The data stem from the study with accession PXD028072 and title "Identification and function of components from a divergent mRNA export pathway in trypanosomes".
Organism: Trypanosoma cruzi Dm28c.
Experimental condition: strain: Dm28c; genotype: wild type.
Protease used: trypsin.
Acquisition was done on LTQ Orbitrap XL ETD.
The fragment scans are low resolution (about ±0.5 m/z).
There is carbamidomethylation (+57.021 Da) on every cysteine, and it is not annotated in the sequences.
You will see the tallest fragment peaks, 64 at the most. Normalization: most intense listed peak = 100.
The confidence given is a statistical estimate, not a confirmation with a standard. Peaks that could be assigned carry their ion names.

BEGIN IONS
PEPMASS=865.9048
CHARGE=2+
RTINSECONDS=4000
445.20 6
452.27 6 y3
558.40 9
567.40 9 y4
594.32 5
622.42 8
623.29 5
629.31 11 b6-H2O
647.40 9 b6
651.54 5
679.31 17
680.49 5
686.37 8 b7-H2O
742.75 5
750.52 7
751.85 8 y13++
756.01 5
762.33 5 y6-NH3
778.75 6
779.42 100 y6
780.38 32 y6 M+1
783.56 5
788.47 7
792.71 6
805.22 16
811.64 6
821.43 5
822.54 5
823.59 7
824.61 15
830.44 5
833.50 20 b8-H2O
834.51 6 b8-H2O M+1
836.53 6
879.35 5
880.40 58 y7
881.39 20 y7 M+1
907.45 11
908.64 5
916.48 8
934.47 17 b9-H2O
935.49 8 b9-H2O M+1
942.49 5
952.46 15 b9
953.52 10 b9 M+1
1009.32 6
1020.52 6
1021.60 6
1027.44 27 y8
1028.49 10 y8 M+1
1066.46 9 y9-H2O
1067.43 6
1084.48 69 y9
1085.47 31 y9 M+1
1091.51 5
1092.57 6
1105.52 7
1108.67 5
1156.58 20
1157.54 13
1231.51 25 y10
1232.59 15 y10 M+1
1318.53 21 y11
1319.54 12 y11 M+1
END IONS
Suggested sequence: LDLASFGFTPDDYNR, 0.99
Calculated monoisotopic mass: 1729.7948 Da
Precursor mass error: +0.2 ppm
Matched intensity: 67%
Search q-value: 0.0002
Organism: Trypanosoma cruzi
Observed mass: 1729.795 Da
Stretches of unproven order: L1-D2, L3-A4, P10-D11, Y13-R15